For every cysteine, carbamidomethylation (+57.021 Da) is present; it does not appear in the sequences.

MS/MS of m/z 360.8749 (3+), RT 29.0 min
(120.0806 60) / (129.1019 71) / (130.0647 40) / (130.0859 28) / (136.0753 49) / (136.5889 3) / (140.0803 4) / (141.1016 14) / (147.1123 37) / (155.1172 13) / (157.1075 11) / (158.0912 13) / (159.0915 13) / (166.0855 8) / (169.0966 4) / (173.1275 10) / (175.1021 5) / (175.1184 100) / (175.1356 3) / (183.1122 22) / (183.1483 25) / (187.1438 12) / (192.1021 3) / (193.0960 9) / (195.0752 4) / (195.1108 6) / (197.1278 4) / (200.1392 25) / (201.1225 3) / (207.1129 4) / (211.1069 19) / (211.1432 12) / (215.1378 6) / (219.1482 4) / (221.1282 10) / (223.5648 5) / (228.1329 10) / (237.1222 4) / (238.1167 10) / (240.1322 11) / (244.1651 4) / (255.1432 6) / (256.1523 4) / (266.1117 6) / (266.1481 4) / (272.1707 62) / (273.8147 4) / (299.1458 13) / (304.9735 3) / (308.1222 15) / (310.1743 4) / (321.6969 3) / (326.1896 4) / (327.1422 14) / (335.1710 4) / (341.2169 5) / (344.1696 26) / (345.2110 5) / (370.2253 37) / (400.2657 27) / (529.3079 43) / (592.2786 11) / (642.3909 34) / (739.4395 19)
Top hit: NLNPLEKPR
How sure: confident, 99%
PTMs: none; Calculated monoisotopic mass: 1079.6087 Da; Bond coverage: 7 of 8; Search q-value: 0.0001; Protein: Putative ATP-dependent RNA helicase TDRD12 (Tdrd12, Q9CWU0); Protein's organism: Mus musculus; Order not fixed by the main ion series: N1-L2
Identified fragments: y_1 at 175.1184, y_2 at 272.1707, y_4 at 529.3079, y_6(2+) at 370.2253, y_5 at 642.3909, y_3 at 400.2657, a_2 at 200.1392, b_2-17 at 211.1069, y_6 at 739.4395, y_1-17 at 158.0912, y_1-18 at 157.1075, b_2 at 228.1329, y_2-17 at 255.1432, y_4-18(2+) at 256.1523, y_5(2+) at 321.6969, y_2(2+) at 136.5889

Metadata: The origin of the sample is Mus musculus. Experimental condition: material: male germ cells; fraction: fraction 3. Digestion protease: trypsin. How were the spectra acquired? On Q Exactive HF, using HCD.